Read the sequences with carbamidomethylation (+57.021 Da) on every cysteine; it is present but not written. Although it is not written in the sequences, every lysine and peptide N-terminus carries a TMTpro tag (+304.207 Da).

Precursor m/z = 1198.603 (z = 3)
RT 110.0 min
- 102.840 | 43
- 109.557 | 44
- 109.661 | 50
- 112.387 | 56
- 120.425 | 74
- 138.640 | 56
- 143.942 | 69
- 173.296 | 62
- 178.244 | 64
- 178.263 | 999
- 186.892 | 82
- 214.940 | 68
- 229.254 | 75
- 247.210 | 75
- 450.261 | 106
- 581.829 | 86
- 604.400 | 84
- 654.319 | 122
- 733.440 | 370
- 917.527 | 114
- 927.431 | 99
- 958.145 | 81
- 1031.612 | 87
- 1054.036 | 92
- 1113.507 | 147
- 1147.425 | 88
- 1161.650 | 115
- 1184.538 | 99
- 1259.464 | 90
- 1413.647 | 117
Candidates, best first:
* VSLEPSIMYNVTELNSVTQAGECISTFGSR - 90%
Elemental formula: C148[13C]7H250N38[15N]2O53S2; Explained intensity: 34%; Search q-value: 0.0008; Source protein: Trafficking protein particle complex subunit 13 (Trappc13, Q3TIR1); Neutral mass: 3592.787 Da
Fragment ions:
- 102.840 | 43 = ?
- 109.557 | 44 = ?
- 109.661 | 50 = ?
- 112.387 | 56 = ?
- 120.425 | 74 = ?
- 138.640 | 56 = ?
- 143.942 | 69 = ?
- 173.296 | 62 = ?
- 178.244 | 64 = ?
- 178.263 | 999 = ?
- 186.892 | 82 = ?
- 214.940 | 68 = ?
- 229.254 | 75 = ?
- 247.210 | 75 = ?
- 450.261 | 106 = ?
- 581.829 | 86 = ?
- 604.400 | 84 = b(3)+
- 654.319 | 122 = y(6)+
- 733.440 | 370 = b(4)+
- 917.527 | 114 = b(6)+
- 927.431 | 99 = y(8)+
- 958.145 | 81 = ?
- 1031.612 | 87 = ?
- 1054.036 | 92 = ?
- 1113.507 | 147 = y(10)+
- 1147.425 | 88 = ?
- 1161.650 | 115 = b(8)+
- 1184.538 | 99 = y(11)+
- 1259.464 | 90 = ?
- 1413.647 | 117 = y(13)+

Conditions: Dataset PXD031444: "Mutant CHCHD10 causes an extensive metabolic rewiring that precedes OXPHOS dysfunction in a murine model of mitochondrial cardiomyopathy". The specimen is from Mus musculus. Conditions of this sample: material: heart. The protease here was trypsin. Acquisition: HCD on Orbitrap Fusion Lumos.